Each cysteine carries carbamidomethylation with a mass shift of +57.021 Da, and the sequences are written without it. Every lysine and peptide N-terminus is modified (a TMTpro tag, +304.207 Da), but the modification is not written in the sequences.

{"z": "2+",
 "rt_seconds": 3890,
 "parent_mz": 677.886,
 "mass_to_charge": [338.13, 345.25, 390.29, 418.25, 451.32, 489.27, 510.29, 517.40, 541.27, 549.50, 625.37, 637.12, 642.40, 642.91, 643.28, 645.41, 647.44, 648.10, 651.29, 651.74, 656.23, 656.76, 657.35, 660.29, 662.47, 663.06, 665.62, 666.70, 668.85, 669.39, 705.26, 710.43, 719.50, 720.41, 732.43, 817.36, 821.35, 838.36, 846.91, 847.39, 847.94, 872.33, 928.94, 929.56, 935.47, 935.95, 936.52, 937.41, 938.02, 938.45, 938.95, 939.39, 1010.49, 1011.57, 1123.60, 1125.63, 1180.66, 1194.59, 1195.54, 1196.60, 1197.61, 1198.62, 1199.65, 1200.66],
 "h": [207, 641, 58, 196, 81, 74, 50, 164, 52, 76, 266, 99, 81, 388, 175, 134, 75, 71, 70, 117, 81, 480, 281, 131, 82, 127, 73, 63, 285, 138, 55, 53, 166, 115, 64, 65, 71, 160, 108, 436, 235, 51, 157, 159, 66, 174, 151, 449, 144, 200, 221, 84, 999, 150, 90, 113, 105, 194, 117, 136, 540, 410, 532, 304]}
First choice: LVQSYDLGR
Confidence: almost certain
PTMs: only the fixed ones | Calculated mass: 1353.7577 Da | Bonds covered: 7 of 8 | Source protein: Isomerase (KY5_7846c, A0A291QMZ6) | Position in protein: 134-142 | Taxon: Streptomyces formicae | Measured neutral mass: 1353.757 Da
Assigned peaks:
345.25 y3
710.43 y6
838.36 y7
937.41 y8
418.25 b1
517.40 b2
645.41 b3
732.43 b4
1010.49 b6
1123.60 b7
1180.66 b8
821.35 y7-NH3
390.29 a1
489.27 a2
668.85 precursor-H2O++
1011.57 b6 M+1

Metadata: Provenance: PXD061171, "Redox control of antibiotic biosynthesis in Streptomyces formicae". organism=Streptomyces formicae. The sample: material: whole-cell biomass; medium: SFM agar; time: 5 days growth. The protease used was trypsin. Data were collected with CID fragmentation on Orbitrap Eclipse. Fragment masses are of low resolution, good to about 0.5 m/z.